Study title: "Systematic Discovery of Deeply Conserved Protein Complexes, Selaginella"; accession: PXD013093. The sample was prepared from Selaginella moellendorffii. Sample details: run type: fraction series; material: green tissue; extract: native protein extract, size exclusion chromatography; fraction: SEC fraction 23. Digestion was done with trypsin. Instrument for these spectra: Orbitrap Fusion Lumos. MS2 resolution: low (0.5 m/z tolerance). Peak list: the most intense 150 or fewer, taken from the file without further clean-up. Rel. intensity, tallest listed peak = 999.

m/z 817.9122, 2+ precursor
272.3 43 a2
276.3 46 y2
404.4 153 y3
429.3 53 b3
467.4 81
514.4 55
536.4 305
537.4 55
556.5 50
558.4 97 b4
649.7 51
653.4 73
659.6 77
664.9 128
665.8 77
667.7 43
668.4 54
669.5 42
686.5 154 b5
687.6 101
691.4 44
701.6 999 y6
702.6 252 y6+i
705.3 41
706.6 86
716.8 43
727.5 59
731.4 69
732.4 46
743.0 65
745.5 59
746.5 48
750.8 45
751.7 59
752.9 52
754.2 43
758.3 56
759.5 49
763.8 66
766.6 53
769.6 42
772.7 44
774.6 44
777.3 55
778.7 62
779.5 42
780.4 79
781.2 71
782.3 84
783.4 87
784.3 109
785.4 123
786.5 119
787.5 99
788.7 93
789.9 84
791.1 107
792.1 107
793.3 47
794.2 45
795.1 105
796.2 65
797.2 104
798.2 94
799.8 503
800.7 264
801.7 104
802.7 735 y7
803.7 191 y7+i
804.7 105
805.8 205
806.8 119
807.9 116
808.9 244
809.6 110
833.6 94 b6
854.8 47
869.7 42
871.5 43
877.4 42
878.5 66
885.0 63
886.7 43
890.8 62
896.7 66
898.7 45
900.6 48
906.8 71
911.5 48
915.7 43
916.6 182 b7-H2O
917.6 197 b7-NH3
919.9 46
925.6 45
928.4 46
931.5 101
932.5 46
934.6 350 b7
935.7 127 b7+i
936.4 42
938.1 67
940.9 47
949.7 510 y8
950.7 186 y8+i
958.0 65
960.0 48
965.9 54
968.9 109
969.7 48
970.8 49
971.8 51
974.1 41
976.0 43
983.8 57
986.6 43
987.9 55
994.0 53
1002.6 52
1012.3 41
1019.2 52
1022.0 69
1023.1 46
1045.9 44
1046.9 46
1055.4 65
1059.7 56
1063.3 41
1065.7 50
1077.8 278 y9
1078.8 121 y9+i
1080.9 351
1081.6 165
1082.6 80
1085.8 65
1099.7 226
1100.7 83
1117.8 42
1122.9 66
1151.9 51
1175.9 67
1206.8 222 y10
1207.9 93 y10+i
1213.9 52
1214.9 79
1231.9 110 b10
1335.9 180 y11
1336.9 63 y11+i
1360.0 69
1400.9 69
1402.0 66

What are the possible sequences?
WLEEQFTPTVQTR
Match probability: 99%

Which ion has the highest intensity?
The peak at m/z 701.6 is the ion y6, which here means the last 6 residues (PTVQTR), charge 1+.

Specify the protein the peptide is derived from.
malate dehydrogenase (NADP(+)) (SELMODRAFT_175392, D8RY96), residues 313 to 325; it is shared, with other genes numbering 1.